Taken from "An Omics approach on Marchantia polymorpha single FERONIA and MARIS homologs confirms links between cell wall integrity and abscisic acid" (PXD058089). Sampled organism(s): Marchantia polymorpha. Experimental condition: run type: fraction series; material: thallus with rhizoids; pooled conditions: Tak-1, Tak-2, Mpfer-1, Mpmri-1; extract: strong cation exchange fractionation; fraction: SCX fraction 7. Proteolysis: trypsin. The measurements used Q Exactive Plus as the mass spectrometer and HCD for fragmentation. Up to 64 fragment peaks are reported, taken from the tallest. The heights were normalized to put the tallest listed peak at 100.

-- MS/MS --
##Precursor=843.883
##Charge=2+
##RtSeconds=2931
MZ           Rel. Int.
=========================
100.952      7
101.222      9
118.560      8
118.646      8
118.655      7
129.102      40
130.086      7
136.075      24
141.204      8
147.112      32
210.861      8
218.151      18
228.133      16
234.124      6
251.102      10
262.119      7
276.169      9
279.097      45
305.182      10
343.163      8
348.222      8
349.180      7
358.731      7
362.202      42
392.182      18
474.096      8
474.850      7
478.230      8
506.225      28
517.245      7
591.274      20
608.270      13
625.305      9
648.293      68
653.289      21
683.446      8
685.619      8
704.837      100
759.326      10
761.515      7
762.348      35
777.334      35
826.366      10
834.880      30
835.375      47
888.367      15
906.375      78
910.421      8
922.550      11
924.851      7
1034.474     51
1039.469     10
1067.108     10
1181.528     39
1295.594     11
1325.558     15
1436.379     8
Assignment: YDLNFKEEGNDGSAK, near certain, 99%
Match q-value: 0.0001
From protein: phosphopyruvate hydratase (AXG93_1783s1050, A0A176VF03)
Residues: 443-457
Organism: Marchantia polymorpha
Order not shown by the fragments: N10-D11
Fragment ions: y1-18 (129.102) | y1-17 (130.086) | Y immonium (136.075) | y1 (147.112) | y2 (218.151) | internal LN (228.133) | internal NF-28 (234.124) | a2 (251.102) | internal NF (262.119) | internal FK (276.169) | b2 (279.097) | y3 (305.182) | y4 (362.202) | b3 (392.182) | a4 (478.230) | b4 (506.225) | y6 (591.274) | y7 (648.293) | b5 (653.289) | y13^2 (704.837) | y8-18 (759.326) | y14^2 (762.348) | y8 (777.334) | parent-18^2 (834.880) | parent-17^2 (835.375) | y9-18 (888.367) | y9 (906.375) | b7 (910.421) | y10 (1034.474) | b8 (1039.469) | y11 (1181.528) | y12 (1295.594) | b11 (1325.558)